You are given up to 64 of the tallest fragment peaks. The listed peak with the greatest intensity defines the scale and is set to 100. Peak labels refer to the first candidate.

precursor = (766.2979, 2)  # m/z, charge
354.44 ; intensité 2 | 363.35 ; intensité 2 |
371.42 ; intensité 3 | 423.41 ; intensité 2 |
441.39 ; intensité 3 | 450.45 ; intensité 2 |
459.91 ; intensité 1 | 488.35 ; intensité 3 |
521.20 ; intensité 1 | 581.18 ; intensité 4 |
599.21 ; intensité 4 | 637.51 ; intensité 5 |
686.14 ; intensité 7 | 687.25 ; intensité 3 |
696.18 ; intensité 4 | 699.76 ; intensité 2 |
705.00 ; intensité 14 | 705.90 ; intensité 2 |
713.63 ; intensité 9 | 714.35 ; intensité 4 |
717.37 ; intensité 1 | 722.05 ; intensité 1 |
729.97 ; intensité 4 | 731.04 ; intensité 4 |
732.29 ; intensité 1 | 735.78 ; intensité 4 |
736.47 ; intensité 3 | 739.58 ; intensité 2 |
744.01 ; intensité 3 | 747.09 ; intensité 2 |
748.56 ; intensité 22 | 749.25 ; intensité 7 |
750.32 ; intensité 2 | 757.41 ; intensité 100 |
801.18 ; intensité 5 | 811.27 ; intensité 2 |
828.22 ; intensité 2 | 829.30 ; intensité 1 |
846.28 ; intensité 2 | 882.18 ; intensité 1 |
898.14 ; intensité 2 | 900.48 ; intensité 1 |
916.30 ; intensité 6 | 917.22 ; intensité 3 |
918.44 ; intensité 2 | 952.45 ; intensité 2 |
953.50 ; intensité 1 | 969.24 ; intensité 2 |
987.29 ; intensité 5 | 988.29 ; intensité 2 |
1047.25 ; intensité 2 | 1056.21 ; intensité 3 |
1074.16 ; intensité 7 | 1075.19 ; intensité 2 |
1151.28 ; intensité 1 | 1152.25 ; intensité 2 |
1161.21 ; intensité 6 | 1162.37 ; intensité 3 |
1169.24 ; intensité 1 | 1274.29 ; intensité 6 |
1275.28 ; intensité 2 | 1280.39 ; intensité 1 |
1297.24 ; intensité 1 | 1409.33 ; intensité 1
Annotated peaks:
| m/z | ion |
|---|---|
| 686.14 | y6 |
| 801.18 | y7 +D |
| 987.29 | y9 +AD |
| 1074.16 | y10 +S |
| 1161.21 | y11 +S |
| 1274.29 | y12 +L |
| 713.63 | b13²⁺ |
| 969.24 | y9-H2O |
| 1056.21 | y10-H2O |
| 1152.25 | b11-NH3 |
| 705.00 | b13-H2O²⁺ or b13-NH3²⁺ |
| 757.41 | precursor-H2O²⁺ |
| 687.25 | y6+i |
| 988.29 | y9+i |
| 1075.19 | y10+i |
| 1162.37 | y11+i |
| 1275.28 | y12+i |
Putative peptide: QELSSADDSC(+45.99)SKES (secure)
Modified residues: methylthio (MMTS) blocking on C10
Theoretical neutral mass: 1530.5814 Da
Error: -0.1 ppm
Matched intensity: 57%
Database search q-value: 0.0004
Protein: ATP-dependent Clp protease proteolytic subunit (BEMITA_LOCUS587, A0A9P0EVU3)
Position in protein: 231-244
Observed mass: 1530.581 Da
Order not shown by the fragments: Q1-E2, A6-D7, S9-E13

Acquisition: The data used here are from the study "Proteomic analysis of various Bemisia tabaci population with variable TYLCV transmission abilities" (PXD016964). The material is from Bemisia tabaci. Sample details: material: whole adult insects; medium: cotton seedlings. Proteolytic enzyme: trypsin. Instrument for these spectra: LTQ Orbitrap Velos. Fragment tolerance: 0.5 m/z.